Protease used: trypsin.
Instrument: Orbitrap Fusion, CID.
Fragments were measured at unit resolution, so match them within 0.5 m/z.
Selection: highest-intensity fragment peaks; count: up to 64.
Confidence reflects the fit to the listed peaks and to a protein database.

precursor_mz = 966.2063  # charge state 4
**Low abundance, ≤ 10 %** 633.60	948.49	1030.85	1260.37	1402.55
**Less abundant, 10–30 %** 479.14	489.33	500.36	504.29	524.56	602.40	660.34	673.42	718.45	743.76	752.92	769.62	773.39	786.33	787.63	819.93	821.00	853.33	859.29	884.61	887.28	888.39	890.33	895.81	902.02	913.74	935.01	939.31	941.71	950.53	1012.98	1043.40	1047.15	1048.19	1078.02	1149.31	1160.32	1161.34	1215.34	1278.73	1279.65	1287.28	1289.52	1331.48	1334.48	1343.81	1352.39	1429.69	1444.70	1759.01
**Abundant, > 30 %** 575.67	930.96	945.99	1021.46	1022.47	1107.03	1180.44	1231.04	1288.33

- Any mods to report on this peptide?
  Yes, report a TMT 6/10/11-plex tag on the N-terminus, carbamidomethylation on C5, carbamidomethylation on C8, oxidation on M13, carbamidomethylation on C17, carbamidomethylation on C20 and a TMT 6/10/11-plex tag on K29.

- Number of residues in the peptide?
  The peptide is 29 residues long.

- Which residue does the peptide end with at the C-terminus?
  Lysine, K.

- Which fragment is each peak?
  1107.03 -> y16^2 | 1021.46 -> y14^2 | 1288.33 -> b10 | 1180.44 -> y17^2 | 575.67 -> y7^2 | 1231.04 -> y18^2 | 773.39 -> b6 | 1289.52 -> b10+i | 887.28 -> b7 | 1160.32 -> b9 | 660.34 -> b5 | 902.02 -> b15-H2O^2 | 1149.31 -> y7 | 1048.19 -> b17^2 | 1161.34 -> b9+i | 819.93 -> y11^2 | 1078.02 -> y15^2 | 500.36 -> b4 | 939.31 -> y21^3 | 1402.55 -> b11

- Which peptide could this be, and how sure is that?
  [+229.1629]-GGGVC[+57.0215]INC[+57.0215]LQNTM[+15.9949]GINC[+57.0215]ETC[+57.0215]IDGYYRPHK[+229.1629]
Conf.: confident, 99%
Alternatives: none

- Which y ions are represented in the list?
  y7, y11, y14, y15, y16, y17, y18 and y21.

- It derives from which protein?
  Laminin subunit alpha-1 (LAMA1, P25391), residues 357 to 385.